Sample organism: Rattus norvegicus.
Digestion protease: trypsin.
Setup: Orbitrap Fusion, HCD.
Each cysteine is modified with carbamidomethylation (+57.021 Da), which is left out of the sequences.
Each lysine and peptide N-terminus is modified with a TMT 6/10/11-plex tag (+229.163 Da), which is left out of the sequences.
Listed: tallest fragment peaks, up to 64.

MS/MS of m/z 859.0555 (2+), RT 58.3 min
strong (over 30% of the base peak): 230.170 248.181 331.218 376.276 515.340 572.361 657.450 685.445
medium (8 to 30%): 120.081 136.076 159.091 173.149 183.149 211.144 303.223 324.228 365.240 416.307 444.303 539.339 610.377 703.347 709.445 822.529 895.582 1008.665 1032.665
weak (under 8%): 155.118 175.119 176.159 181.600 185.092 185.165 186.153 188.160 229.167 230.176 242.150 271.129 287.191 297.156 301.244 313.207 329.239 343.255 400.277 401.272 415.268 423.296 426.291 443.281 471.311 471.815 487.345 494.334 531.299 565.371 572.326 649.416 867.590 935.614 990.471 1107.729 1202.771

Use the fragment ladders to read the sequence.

With a charge of 2+, the precursor at m/z 859.0555 amounts to 1716.096 Da as a neutral molecule.

y series, reading in from the C-terminus, initial value water plus a proton (19.018):
y1 376.276: +357.258 = K(+229.16)
y2 539.339: +163.063 = Y
y3 610.377: +71.038 = A
y4 709.445: +99.068 = V
y5 822.529: +113.084 = L/I
y6 935.614: +113.085 = L/I
y7 1032.665: +97.051 = P
y9 1202.771: +170.106 = a gap that could be A + V, or G + L/I
Delta mass, final y ion to intact peptide (MH+): 514.33 = a gap that this step does not resolve

b fragments, read from the N-terminus, starting with one proton (1.007):
b1 331.218: +330.211 = T with the terminal +229.16
b2 444.303: +113.085 = L/I
b3 515.340: +71.037 = A
b4 572.361: +57.021 = G
b5 685.445: +113.084 = L/I
b7 895.582: +210.137 = a gap that could be L/I + P
b8 1008.665: +113.083 = L/I
b9 1107.729: +99.064 = V
Final b -> MH+ less water: 591.36 = a gap that this step does not resolve

Match = TLAGLPLLVAYK, mass (calc.) = 1716.096 Da. These steps cannot tell L from I.

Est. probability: 99%
Peak labels: y1 at 376.276; y2 at 539.339; y3 at 610.377; y4 at 709.445; y5 at 822.529; y6 at 935.614; y7 at 1032.665; y9 at 1202.771; b1 at 331.218; b2 at 444.303; b3 at 515.340; b4 at 572.361; b5 at 685.445; b7 at 895.582; b8 at 1008.665; b9 at 1107.729; b2-18 at 426.291; a1 at 303.223; a2 at 416.307; a3 at 487.345; a5 at 657.450; a7 at 867.590; internal-LP-28 at 183.149; internal-LP at 211.144; internal-LAG at 242.150; internal-LPL at 324.228; internal-PLLV at 423.296; internal-PLLVA at 494.334; imm. Y at 136.076; tag ion at 230.170